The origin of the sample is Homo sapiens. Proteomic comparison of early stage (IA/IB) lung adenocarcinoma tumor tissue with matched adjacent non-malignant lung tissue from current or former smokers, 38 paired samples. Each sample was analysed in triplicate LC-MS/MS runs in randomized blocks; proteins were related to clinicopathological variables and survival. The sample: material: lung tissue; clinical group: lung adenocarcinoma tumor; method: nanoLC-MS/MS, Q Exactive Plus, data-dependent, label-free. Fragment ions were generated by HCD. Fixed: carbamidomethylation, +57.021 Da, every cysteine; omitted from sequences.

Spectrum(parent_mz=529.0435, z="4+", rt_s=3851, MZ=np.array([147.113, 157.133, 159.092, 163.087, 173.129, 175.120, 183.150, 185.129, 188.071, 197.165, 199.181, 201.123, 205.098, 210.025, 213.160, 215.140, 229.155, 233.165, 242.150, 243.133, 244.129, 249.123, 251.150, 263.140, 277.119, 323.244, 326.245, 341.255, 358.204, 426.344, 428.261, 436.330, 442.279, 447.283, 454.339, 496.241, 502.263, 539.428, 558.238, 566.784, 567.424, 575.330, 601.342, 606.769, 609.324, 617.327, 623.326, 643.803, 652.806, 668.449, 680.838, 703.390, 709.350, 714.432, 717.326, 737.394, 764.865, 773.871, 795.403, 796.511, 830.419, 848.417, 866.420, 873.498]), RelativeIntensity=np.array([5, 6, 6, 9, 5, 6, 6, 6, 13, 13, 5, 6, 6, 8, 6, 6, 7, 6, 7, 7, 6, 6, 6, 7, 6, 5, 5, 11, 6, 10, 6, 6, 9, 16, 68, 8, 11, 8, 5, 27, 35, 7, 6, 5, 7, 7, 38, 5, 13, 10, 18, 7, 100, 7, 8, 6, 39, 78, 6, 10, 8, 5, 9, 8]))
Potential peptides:
- KLVIIEGDLERTEERAEL (99%)
Formula: C91H157N25O32; Monoisotopic mass: 2112.1426 Da; Mass error: +1.1 ppm; Share of listed intensity explained: 60%; From protein: Tropomyosin alpha-3 chain (TPM3, P06753); Stretches of unproven order: K1-V3, R11-E13, E14-L18
Peak annotations: 213.160 internal-LV, 243.133 y2-18, 323.244 b3-18, 326.245 internal-LVI, 341.255 b3, 426.344 a4, 436.330 b4-18, 454.339 b4, 502.263 y8(2+), 539.428 a5, 566.784 y9(2+), 567.424 b5, 617.327 y5, 623.326 y10(2+), 680.838 y11(2+), 709.350 y12(2+), 764.865 y13-18(2+), 773.871 y13(2+), 830.419 y14(2+)